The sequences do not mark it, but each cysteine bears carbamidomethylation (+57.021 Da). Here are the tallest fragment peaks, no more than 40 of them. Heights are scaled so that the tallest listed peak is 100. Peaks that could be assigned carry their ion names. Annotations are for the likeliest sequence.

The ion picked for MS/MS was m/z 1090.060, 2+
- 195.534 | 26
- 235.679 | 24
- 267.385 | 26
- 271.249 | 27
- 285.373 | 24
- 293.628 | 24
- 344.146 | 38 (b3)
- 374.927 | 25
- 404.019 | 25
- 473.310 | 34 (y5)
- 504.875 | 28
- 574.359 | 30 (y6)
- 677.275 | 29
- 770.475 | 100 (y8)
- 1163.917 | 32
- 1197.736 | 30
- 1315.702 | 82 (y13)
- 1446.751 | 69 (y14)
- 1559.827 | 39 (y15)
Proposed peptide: EVDLYLMGCTNLPVTGGIVK (high, 90%)
Molecular formula: C96H159N23O30S2; Share of listed intensity explained: 55%; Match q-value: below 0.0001

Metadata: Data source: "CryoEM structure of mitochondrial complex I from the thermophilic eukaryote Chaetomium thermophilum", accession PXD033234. Source organism: Thermochaetoides thermophila. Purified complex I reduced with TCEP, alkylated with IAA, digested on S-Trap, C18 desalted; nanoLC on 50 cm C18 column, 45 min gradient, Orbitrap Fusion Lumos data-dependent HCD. Sample conditions: material: purified mitochondrial complex I. Protease for the digest: trypsin. MS2 spectra: HCD, acquired on Orbitrap Fusion Lumos.